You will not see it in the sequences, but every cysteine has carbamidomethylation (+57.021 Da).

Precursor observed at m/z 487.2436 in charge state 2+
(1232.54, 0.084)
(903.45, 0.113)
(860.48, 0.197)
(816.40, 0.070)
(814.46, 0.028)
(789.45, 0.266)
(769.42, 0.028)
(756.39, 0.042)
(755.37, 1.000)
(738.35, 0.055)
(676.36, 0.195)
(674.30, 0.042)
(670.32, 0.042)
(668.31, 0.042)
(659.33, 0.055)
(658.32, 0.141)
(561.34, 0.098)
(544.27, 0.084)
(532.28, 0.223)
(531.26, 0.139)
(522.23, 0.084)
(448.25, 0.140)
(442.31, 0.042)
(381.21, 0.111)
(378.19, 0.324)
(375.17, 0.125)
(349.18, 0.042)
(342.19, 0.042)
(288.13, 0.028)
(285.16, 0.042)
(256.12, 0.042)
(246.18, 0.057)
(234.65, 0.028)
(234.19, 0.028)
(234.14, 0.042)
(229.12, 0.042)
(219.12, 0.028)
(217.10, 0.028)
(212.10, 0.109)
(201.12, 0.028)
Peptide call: AFPNYFSK [0.99]
Formula: C48H64N10O12; Calculated monoisotopic mass: 972.4705 Da; Precursor mass error: +2.2 ppm; Cleavages seen: 5 of 7; Neutral mass: 972.473 Da; Order not shown by the fragments: A1-F2, S7-K8
Fragment annotation: [(234.14, "y2"), (381.21, "y3"), (544.27, "y4"), (658.32, "y5"), (755.37, "y6"), (378.19, "y6^2"), (219.12, "b2"), (738.35, "y6-17"), (375.17, "internal-PNY"), (522.23, "internal-FPNY")]

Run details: This sample is of Oncorhynchus mykiss origin. Posterior intestinal mucosa scraped, pooled from 3 fish, lysed in urea/thiourea/CHAPS buffer, FASP digestion with trypsin/Lys-C, iRT peptides spiked; microflow C18 LC on TripleTOF 5600+, information-dependent acquisition (Top-40) for library, SWATH for quantification. Sample conditions: material: posterior intestinal mucosa; treatment: Yersinia ruckeri biotype 1 (CSF007-82) bath exposure; time: 3 days post exposure; extract: FASP tryptic digest. The peptides come from proteins digested with trypsin. Which instrument? TripleTOF 5600.